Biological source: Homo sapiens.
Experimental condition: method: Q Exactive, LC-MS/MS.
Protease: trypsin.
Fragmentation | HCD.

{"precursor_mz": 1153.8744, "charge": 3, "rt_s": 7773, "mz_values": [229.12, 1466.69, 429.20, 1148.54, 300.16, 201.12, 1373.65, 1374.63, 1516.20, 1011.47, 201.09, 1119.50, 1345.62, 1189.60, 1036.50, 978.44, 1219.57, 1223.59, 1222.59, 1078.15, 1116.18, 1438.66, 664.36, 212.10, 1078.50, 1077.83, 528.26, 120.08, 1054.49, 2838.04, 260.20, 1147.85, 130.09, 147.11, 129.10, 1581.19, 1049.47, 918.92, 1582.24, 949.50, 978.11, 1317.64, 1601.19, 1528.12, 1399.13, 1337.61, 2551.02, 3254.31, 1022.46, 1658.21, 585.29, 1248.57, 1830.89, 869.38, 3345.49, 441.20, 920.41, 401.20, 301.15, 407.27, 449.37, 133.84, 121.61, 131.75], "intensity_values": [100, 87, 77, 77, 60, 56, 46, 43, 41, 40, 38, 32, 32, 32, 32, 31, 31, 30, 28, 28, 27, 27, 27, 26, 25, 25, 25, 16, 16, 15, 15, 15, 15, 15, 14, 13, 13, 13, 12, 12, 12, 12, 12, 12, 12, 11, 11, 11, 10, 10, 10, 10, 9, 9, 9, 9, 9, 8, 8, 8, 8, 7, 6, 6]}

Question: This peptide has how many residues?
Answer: Number of residues: 34.

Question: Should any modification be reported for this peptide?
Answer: The answer is no.

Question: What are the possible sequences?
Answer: DLAEVGEGGGHSQARESGVGQTDWSGVEAGEFLK (confidence 0.99)

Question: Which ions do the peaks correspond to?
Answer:
immonium F	120.08
y1-H2O	129.10
y1-NH3	130.09
y1	147.11
int AE	201.09
a2	201.12
b2	229.12
y2	260.20
b3	300.16
int SGVG	301.15
a4	401.20
y3	407.27
b4	429.20
b5	528.26
b6	585.29
y6	664.36
b18²⁺	869.38
b19²⁺	918.92
y9	949.50
b21²⁺	1011.47
b11	1022.46
y32³⁺	1077.83
b23²⁺	1119.50
prec-H2O³⁺	1147.85
y23²⁺	1219.57
y11	1222.59
y11 isotope	1223.59
y12	1337.61
y27²⁺	1373.65
y29²⁺	1466.69
y30²⁺	1516.20